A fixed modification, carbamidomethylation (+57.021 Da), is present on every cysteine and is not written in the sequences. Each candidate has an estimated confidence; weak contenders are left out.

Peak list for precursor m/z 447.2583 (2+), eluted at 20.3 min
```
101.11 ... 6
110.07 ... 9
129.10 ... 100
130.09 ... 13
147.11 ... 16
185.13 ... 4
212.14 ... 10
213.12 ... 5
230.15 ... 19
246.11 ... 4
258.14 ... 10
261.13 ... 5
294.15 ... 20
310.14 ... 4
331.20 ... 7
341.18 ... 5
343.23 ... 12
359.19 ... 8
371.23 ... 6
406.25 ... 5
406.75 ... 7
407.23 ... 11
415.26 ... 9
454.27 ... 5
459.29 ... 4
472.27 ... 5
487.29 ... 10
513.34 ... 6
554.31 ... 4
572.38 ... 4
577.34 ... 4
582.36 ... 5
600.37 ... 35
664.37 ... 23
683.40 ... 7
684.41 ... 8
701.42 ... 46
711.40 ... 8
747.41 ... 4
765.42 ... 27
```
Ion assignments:
101.11,a1
129.10,y1-H2O
130.09,y1-NH3
147.11,y1
212.14,b2-H2O
213.12,b2-NH3
230.15,b2
246.11,int(TSG)
258.14,int(SGI)
261.13,int(LM[Oxidation])
294.15,y2
343.23,y3-CH4SO
359.19,int(TSGI)
371.23,int(SGIL)
407.23,y3
415.26,precursor-CH4SO^2+
459.29,a5
487.29,b5
513.34,y5-CH4SO
572.38,a6
577.34,y5
582.36,b6-H2O
600.37,b6
664.37,y6
683.40,b7-CH4SO
701.42,y7-CH4SO
747.41,b7
765.42,y7
Call: KTSGILM[Oxidation]K, 99%
Modified residues: oxidation on M7
Elemental formula: C38H72N10O12S
Theoretical neutral mass: 892.5052 Da
Protein: SusC-like TonB-dependent receptor (Fjoh_1560, A5FJN2)
Residues: 730-737
Species: Flavobacterium johnsoniae
Measured neutral mass: 892.502 Da

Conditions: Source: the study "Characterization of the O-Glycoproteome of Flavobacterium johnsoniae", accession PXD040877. The sample was taken from Flavobacterium johnsoniae UW101. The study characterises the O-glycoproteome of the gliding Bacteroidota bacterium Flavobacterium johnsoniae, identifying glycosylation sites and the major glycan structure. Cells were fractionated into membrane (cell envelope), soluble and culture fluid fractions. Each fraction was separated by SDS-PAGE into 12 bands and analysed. The sample: strain: UW101; extract: SDS-PAGE gel bands, trypsin digest. Digestion protease: trypsin. MS used: Orbitrap Fusion Lumos.